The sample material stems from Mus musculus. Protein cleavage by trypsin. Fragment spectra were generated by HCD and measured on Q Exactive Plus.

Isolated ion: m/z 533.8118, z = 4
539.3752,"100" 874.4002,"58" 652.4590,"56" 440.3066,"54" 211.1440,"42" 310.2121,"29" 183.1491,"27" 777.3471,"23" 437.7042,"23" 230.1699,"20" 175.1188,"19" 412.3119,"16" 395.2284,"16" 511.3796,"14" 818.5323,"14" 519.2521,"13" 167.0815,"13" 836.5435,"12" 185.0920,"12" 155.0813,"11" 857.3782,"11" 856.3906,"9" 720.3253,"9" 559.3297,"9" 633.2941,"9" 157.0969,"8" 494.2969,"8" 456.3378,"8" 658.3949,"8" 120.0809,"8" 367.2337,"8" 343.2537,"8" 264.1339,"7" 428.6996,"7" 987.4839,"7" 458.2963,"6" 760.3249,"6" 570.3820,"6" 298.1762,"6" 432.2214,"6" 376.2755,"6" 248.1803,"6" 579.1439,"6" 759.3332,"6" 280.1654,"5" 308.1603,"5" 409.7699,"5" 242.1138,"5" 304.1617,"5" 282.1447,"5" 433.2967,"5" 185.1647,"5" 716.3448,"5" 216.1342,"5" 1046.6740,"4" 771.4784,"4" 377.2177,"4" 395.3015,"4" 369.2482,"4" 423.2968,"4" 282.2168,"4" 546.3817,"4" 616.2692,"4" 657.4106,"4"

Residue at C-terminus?
R = arginine.

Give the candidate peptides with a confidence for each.
(tmt)-PLVLPSPLVIPGSNSQER (near certain)

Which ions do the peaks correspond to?
539.3752 -> b3, 874.4002 -> y8, 652.4590 -> b4, 440.3066 -> b2, 211.1440 -> internal LP, 310.2121 -> internal VLP, 183.1491 -> internal LP-CO, 777.3471 -> y7, 437.7042 -> y8²⁺, 230.1699 -> cleaved tag, 175.1188 -> y1, 412.3119 -> a2, 395.2284 -> internal LPSP, 511.3796 -> a3, 818.5323 -> b6-H2O, 519.2521 -> y4, 167.0815 -> internal PS-H2O, 836.5435 -> b6, 185.0920 -> internal PS, 155.0813 -> internal PG, 857.3782 -> y8-NH3, 856.3906 -> y8-H2O, 720.3253 -> y6, 633.2941 -> y5, 157.0969 -> internal PS-CO, 494.2969 -> internal PSPLV, 367.2337 -> internal VIPG, 264.1339 -> internal PSP-H2O, 428.6996 -> y8-H2O²⁺, 987.4839 -> y9, 760.3249 -> y7-NH3, 298.1762 -> internal LPS, 432.2214 -> y3, 759.3332 -> y7-H2O, 280.1654 -> internal LPS-H2O, 242.1138 -> internal PGS, 304.1617 -> y2, 282.1447 -> internal PSP, 1046.6740 -> b8, 423.2968 -> internal LVLP, 616.2692 -> y5-NH3

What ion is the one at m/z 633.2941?
m/z 633.2941 is assigned as y5, that is, the last 5 residues (NSQER), charge 1+.